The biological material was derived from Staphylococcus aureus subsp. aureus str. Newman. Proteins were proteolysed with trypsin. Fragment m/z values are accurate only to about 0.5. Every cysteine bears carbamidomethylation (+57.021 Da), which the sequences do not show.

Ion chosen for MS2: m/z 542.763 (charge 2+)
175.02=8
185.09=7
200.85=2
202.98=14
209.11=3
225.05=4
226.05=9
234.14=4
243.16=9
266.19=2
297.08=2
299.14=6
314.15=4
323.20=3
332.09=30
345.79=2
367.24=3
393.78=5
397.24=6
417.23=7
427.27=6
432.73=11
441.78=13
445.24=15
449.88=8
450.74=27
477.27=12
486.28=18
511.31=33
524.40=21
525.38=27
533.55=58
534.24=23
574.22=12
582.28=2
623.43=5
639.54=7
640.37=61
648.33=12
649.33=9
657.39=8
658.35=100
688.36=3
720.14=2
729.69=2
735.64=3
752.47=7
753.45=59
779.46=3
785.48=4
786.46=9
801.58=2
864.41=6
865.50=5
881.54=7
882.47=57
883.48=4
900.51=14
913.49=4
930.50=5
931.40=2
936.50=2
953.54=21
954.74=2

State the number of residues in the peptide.
Residues: 9.

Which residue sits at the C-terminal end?
That is lysine (K).

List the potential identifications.
MAELENNQK[+8.0142] [secure, 99%]

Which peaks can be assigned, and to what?
175.02  a2
185.09  b2-H2O
202.98  b2
266.19  y2-NH3
314.15  b3-H2O
332.09  b3
397.24  y3
417.23  a4
427.27  b4-H2O
432.73  y7-H2O 2+
441.78  y7 2+
445.24  b4
477.27  y8 2+
511.31  y4
533.55  parent-H2O 2+
574.22  b5
640.37  y5
688.36  b6
753.45  y6
864.41  y7-H2O
882.47  y7
883.48  y7 isotope
913.49  b8-NH3
930.50  b8
931.40  b8 isotope
936.50  y8-NH3
953.54  y8

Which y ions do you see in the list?
y3, y4, y5, y6, y7 and y8.

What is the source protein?
ABC transporter ATP-binding protein (NWMN_1303, A0A0H3KCP0), residues 153 to 161.